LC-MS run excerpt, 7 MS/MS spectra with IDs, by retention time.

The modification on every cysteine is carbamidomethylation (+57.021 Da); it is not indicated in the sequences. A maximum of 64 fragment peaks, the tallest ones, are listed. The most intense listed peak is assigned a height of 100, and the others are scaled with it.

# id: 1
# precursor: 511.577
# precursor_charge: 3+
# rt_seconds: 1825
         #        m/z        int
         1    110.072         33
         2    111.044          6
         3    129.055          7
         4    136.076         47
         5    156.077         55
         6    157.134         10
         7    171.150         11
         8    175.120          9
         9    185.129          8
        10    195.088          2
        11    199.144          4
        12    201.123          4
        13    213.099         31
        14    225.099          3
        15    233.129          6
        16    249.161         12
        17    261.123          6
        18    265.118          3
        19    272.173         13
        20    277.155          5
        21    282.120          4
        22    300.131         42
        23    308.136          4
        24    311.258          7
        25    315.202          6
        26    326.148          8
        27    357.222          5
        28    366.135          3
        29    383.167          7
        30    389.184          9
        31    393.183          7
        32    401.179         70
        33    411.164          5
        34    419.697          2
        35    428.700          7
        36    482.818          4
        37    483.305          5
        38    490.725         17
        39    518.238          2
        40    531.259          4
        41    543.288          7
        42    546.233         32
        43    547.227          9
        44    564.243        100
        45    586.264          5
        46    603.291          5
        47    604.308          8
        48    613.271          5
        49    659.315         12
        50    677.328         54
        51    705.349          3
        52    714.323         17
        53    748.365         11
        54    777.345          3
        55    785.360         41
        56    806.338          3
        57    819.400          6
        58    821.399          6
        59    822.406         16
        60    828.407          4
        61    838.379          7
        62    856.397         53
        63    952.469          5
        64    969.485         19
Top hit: TSHPYQAALYTSGH
Confidence: 99%
Mods: none
Cleavages seen: 10 of 13
Protein's organism: Homo sapiens
Residues the ladder does not order: T1-H3, P4-Y5
Annotated peaks: 110.072 (imm H); 136.076 (imm Y); 156.077 (y1); 157.134 (int AL-CO); 185.129 (int AL); 195.088 (y2-H2O); 213.099 (y2); 225.099 (int SH); 233.129 (int PY-CO); 249.161 (int LY-CO); 261.123 (int PY); 265.118 (int YT); 277.155 (int LY); 282.120 (y3-H2O); 300.131 (y3); 308.136 (b3-H2O); 326.148 (b3); 383.167 (y4-H2O); 389.184 (int PYQ); 393.183 (b7 2+); 401.179 (y4); 419.697 (b8-H2O 2+); 428.700 (b8 2+); 531.259 (int PYQAA); 546.233 (y5-H2O); 564.243 (y5); 586.264 (b5); 659.315 (y6-H2O); 677.328 (y6); 714.323 (b6); 748.365 (y7); 785.360 (b7); 819.400 (y8); 828.407 (a8); 838.379 (b8-H2O); 856.397 (b8); 969.485 (b9)

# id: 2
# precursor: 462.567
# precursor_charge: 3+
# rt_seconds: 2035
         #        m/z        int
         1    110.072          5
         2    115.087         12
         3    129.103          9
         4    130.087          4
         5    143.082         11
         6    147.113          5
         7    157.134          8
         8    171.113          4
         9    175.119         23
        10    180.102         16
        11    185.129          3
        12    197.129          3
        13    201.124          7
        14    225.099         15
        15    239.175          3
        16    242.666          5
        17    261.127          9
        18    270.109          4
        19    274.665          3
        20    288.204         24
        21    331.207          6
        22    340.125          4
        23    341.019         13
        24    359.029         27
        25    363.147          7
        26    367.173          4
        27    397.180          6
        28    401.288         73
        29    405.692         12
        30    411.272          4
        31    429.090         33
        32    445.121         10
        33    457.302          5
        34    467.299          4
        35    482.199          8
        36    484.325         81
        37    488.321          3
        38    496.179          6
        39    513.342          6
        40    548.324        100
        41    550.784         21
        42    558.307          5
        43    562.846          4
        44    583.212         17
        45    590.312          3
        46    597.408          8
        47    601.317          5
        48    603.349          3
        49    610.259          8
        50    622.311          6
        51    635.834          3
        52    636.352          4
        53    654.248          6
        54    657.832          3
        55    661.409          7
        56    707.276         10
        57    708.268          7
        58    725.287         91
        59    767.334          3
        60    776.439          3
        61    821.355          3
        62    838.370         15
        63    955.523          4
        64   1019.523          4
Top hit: AASHDQDIM[+15.9949]LLR
Confidence: 99%
Mods: oxidation on M9
Cleavages seen: 10 of 11
Protein's organism: Homo sapiens
Residues the ladder does not order: S3-H4
Annotated peaks: 110.072 (imm H); 115.087 (a2); 143.082 (b2); 175.119 (y1); 225.099 (int SH); 242.666 (y4-CH4SO 2+); 261.127 (int IM[+15.9949]); 274.665 (y4 2+); 288.204 (y2); 331.207 (y5 2+); 340.125 (int SHD); 363.147 (b7 2+); 367.173 (b4); 401.288 (y3); 482.199 (b5); 484.325 (y4-CH4SO); 496.179 (int HDQD); 548.324 (y4); 590.312 (y10-CH4SO 2+); 597.408 (y5-CH4SO); 610.259 (b6); 622.311 (y10 2+); 657.832 (y11 2+); 661.409 (y5); 707.276 (b7-H2O); 725.287 (b7); 776.439 (y6); 838.370 (b8); 955.523 (y8-CH4SO); 1019.523 (y8)

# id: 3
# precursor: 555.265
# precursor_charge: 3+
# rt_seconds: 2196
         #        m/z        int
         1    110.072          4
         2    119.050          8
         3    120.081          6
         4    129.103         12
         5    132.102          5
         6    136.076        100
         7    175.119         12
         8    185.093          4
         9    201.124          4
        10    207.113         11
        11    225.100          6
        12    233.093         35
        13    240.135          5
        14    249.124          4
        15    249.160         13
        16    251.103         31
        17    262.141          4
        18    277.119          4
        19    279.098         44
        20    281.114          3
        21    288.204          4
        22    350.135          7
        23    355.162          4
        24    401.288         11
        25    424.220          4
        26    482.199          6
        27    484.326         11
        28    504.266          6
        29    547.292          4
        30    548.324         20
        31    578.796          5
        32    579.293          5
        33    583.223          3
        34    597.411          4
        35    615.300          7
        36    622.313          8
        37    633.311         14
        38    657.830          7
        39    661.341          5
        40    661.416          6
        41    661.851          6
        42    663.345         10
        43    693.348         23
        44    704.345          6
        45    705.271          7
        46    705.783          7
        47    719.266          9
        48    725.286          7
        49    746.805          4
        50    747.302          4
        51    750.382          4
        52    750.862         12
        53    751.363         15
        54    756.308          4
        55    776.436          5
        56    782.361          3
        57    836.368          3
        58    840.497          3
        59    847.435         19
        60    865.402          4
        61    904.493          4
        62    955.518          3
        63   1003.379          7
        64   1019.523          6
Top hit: YDAASHDQDIM[+15.9949]LLR
Confidence: 99%
Mods: oxidation on M11
Cleavages seen: 13 of 13
Protein's organism: Homo sapiens
Residues the ladder does not order: none
Annotated peaks: 110.072 (imm H); 136.076 (imm Y); 175.119 (y1); 225.100 (int SH); 251.103 (a2); 279.098 (b2); 288.204 (y2); 350.135 (b3); 401.288 (y3); 484.326 (y4-CH4SO); 548.324 (y4); 578.796 (y9 2+); 579.293 (y9 2+ isotope); 597.411 (y5-CH4SO); 622.313 (y10 2+); 657.830 (y11 2+); 693.348 (y12 2+); 750.862 (y13 2+); 751.363 (y13 2+ isotope); 776.436 (y6); 840.497 (y7-CH4SO); 904.493 (y7); 955.518 (y8-CH4SO); 1003.379 (b9); 1019.523 (y8)

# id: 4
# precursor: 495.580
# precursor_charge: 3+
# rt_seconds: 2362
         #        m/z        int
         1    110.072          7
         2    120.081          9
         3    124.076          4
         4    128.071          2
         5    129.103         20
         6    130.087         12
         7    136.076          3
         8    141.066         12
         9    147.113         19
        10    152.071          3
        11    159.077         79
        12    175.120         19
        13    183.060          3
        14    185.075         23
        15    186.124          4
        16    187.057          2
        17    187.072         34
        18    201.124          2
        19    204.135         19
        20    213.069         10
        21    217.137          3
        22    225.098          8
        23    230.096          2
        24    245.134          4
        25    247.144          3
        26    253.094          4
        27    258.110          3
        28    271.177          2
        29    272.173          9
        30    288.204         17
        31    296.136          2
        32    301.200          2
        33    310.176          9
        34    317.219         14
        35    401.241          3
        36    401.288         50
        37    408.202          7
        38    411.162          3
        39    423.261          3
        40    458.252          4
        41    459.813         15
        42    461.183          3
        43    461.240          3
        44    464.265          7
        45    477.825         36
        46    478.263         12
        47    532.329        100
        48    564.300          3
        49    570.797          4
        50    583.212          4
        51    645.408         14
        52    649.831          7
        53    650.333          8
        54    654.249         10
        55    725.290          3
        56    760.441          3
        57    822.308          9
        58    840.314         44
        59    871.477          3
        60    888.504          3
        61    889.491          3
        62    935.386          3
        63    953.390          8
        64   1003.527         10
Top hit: DAASHDQDIMLLR
Confidence: 99%
Mods: none
Cleavages seen: 11 of 12
Protein's organism: Homo sapiens
Residues the ladder does not order: D1-A2
Annotated peaks: 110.072 (imm H); 159.077 (a2); 175.120 (y1); 187.072 (b2); 217.137 (int IM-CO); 225.098 (int SH); 245.134 (int IM); 253.094 (int HD); 258.110 (b3); 271.177 (y2-NH3); 288.204 (y2); 296.136 (int ASH); 401.288 (y3); 411.162 (int ASHD); 532.329 (y4); 570.797 (y9 2+); 645.408 (y5); 649.831 (y11 2+); 650.333 (y11 2+ isotope); 725.290 (b7); 760.441 (y6); 822.308 (b8-H2O); 840.314 (b8); 871.477 (y7-NH3); 888.504 (y7); 935.386 (b9-H2O); 953.390 (b9); 1003.527 (y8)

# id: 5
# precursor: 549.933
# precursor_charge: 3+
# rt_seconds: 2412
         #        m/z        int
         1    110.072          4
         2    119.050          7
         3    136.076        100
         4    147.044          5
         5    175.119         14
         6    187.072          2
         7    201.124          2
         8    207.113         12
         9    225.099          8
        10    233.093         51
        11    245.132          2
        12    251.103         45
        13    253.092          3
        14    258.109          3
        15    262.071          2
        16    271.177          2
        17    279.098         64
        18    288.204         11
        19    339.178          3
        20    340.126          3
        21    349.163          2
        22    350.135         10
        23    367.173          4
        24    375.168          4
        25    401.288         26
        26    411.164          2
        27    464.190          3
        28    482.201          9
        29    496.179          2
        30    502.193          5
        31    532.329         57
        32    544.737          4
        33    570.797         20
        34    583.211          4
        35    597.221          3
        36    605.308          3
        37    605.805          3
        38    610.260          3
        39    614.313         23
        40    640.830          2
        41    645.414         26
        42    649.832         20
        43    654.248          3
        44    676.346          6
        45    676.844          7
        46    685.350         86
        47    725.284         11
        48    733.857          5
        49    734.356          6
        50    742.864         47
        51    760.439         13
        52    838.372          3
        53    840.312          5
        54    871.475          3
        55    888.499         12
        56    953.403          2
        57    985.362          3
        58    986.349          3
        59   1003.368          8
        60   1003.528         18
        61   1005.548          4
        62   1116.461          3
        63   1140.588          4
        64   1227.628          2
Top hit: YDAASHDQDIMLLR
Confidence: 99%
Mods: none
Cleavages seen: 13 of 13
Protein's organism: Homo sapiens
Residues the ladder does not order: none
Annotated peaks: 110.072 (imm H); 136.076 (imm Y); 175.119 (y1); 187.072 (int DA); 225.099 (int SH); 245.132 (int IM); 251.103 (a2); 253.092 (int HD); 258.109 (int DAA); 271.177 (y2-NH3); 279.098 (b2); 288.204 (y2); 340.126 (int SHD); 350.135 (b3); 367.173 (int AASH); 401.288 (y3); 411.164 (int ASHD); 496.179 (int HDQD); 502.193 (b9 2+); 532.329 (y4); 570.797 (y9 2+); 605.308 (y10-H2O 2+); 605.805 (y10-NH3 2+); 614.313 (y10 2+); 640.830 (y11-H2O 2+); 645.414 (y5); 649.832 (y11 2+); 676.346 (y12-H2O 2+); 676.844 (y12-NH3 2+); 685.350 (y12 2+); 733.857 (y13-H2O 2+); 734.356 (y13-NH3 2+); 742.864 (y13 2+); 760.439 (y6); 871.475 (y7-NH3); 888.499 (y7); 985.362 (b9-H2O); 986.349 (b9-NH3); 1003.528 (y8); 1116.461 (b10); 1140.588 (y9); 1227.628 (y10)

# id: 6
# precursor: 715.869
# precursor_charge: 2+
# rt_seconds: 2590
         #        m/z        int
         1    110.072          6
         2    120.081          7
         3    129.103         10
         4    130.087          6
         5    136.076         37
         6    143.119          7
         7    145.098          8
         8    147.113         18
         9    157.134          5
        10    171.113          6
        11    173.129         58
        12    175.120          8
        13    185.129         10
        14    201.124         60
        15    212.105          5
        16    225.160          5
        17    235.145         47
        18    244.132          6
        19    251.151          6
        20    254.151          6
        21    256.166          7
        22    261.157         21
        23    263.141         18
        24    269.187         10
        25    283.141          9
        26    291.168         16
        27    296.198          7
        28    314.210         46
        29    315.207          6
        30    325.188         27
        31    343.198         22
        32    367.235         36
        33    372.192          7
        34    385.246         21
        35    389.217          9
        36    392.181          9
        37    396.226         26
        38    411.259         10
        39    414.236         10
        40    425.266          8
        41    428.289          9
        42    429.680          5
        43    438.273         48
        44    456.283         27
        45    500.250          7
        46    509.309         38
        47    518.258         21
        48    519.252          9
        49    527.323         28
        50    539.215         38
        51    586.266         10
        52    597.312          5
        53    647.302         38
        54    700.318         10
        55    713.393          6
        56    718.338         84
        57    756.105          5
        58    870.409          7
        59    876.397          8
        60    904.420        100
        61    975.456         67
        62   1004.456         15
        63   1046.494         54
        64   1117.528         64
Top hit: SLIAAAWAEEQNK
Confidence: 99%
Mods: none
Cleavages seen: 11 of 12
Protein's organism: Homo sapiens
Residues the ladder does not order: S1-L2
Annotated peaks: 129.103 (y1-H2O); 130.087 (y1-NH3); 147.113 (y1); 157.134 (int IA-CO); 173.129 (a2); 185.129 (int IA); 201.124 (b2); 244.132 (y2-NH3); 256.166 (int IAA); 261.157 (y2); 296.198 (b3-H2O); 314.210 (b3); 367.235 (b4-H2O); 372.192 (y3-NH3); 385.246 (b4); 389.217 (y3); 428.289 (a5); 438.273 (b5-H2O); 456.283 (b5); 500.250 (y4-H2O); 509.309 (b6-H2O); 518.258 (y4); 527.323 (b6); 647.302 (y5); 718.338 (y6); 904.420 (y7); 975.456 (y8); 1046.494 (y9); 1117.528 (y10)

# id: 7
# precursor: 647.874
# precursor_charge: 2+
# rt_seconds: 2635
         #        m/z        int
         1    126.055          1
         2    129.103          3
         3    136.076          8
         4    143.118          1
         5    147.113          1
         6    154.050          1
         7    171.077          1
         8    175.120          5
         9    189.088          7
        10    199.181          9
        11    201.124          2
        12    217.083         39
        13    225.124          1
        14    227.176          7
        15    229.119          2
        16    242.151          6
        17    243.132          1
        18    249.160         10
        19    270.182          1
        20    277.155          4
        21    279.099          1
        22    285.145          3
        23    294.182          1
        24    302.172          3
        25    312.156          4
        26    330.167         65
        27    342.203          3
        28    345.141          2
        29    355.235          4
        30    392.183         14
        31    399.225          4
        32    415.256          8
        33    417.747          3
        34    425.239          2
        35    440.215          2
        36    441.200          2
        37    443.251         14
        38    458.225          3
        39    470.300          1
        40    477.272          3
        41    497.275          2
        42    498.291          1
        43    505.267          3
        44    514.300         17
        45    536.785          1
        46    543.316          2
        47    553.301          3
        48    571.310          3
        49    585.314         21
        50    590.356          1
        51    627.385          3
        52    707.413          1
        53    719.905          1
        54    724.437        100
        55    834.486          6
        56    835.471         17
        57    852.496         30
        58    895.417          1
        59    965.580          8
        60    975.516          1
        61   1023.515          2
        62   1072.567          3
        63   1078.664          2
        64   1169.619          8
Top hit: SELIQPLPLER
Confidence: 99%
Mods: none
Cleavages seen: 7 of 10
Protein's organism: Homo sapiens
Residues the ladder does not order: S1-E2, P8-E10
Annotated peaks: 175.120 (y1); 189.088 (a2); 199.181 (int LI-CO); 217.083 (b2); 225.124 (int EL-H2O); 227.176 (int LI); 242.151 (int IQ); 243.132 (int EL); 302.172 (a3); 312.156 (b3-H2O); 330.167 (b3); 355.235 (int LIQ); 415.256 (a4); 417.747 (y7-H2O 2+); 425.239 (b4-H2O); 443.251 (b4); 497.275 (y4-NH3); 514.300 (y4); 543.316 (a5); 553.301 (b5-H2O); 571.310 (b5); 627.385 (y5); 707.413 (y6-NH3); 724.437 (y6); 834.486 (y7-H2O); 835.471 (y7-NH3); 852.496 (y7); 965.580 (y8); 1078.664 (y9)

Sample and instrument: The sample was sourced from Homo sapiens. How were the ions fragmented? By HCD.